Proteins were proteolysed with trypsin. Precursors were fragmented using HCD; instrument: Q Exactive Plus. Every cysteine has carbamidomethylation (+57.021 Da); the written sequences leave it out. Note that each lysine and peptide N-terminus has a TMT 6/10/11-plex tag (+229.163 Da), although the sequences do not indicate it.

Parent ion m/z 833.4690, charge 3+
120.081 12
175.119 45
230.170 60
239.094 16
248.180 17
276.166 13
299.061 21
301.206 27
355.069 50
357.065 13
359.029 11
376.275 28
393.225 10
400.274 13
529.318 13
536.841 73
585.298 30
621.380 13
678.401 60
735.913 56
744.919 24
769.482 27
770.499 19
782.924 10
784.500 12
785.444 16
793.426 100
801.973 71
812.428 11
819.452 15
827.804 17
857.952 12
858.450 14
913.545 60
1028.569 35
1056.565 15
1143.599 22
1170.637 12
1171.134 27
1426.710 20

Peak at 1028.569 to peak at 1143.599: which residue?
The residue mass of aspartate (D) is 115.027, which matches the gap of 115.030.

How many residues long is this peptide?
Residues: 20.

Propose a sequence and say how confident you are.
1. AVESVKPADDDELAGVGIVR (confidence 0.99)

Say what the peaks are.
b11(2+) (793.426), b6(2+) (536.841), y9 (913.545), tag ion (230.170), b9(2+) (678.401), b10(2+) (735.913), y1 (175.119), y10 (1028.569), b1 (301.206), y11 (1143.599), y14 (1426.710), b17(2+) (1056.565), b12(2+) M+1 (858.450), b3 (529.318), b2 (400.274), y8 (784.500), b12(2+) (857.952)

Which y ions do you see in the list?
y1, y8, y9, y10, y11 and y14.

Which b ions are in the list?
b1, b2, b3, b6, b9, b10, b11, b12 and b17.

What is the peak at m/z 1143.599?
The m/z 1143.599 peak is y11, meaning the last 11 residues (DDELAGVGIVR), charge 1+.